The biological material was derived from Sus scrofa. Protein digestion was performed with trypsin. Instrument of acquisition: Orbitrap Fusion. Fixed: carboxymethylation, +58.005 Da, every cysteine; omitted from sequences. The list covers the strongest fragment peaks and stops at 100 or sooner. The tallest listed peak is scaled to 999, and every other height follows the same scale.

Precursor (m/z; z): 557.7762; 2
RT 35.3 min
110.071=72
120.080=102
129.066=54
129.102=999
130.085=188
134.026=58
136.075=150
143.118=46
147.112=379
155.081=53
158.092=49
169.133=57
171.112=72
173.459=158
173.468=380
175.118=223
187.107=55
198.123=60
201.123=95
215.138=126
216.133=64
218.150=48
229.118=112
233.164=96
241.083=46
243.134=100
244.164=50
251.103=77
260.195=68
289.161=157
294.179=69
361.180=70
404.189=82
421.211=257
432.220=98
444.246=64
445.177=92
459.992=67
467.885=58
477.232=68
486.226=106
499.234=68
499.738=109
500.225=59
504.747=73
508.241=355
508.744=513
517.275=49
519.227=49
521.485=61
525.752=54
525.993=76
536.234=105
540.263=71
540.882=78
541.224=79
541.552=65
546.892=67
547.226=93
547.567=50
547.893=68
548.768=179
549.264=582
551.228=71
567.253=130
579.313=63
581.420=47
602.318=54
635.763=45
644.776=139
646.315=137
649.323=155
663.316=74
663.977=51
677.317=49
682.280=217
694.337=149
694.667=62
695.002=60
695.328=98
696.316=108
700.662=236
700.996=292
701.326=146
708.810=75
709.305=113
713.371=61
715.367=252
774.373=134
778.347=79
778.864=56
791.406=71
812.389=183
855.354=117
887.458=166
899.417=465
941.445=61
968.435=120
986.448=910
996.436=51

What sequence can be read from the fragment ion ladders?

The precursor sits at m/z 557.7762 with charge 2+, so the neutral mass is 1113.538 Da.

With water plus a proton (19.018) as the starting point, the y ladder from the C-terminus reads:
y1 147.112: +128.094 = K
y2 260.195: +113.083 = L/I
y3 421.211: +161.016 = C(+58.01)
y4 536.234: +115.023 = D
y5 649.323: +113.089 = L/I
y6 812.389: +163.066 = Y
y7 899.417: +87.028 = S
y8 986.448: +87.031 = S
MH+ exceeds the last y ion by 128.10, corresponding to K

Here is the b series, read from the N-terminus and starting from a proton (1.007):
b2 216.133: +215.126 = a mass that would fit K + S
b ion 579.313: +363.180 = an open gap
b ion 694.337: +115.024 = D
b ion 855.354: +161.017 = C(+58.01)
b ion 968.435: +113.081 = L/I
Last b ion to whole peptide (MH+, less water): 128.10 = K

matched_peptide = KSSYLDCIK; calculated_mass = 1113.538 Da. The mass differences alone cannot distinguish L from I.

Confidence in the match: 0.99
Peak assignments: y1-H2O = 129.102, y1-NH3 = 130.085, Imm-Y = 136.075, y1 = 147.112, b2-H2O = 198.123, b2 = 216.133, y2 = 260.195, y3-NH3 = 404.189, y3 = 421.211, y4 = 536.234, parent-H2O^2 = 548.768, parent-NH3^2 = 549.264, b5 = 579.313, y5 = 649.323, b6-NH3 = 677.317, b6 = 694.337, y6 = 812.389, b7 = 855.354, y7 = 899.417, b8 = 968.435, y8 = 986.448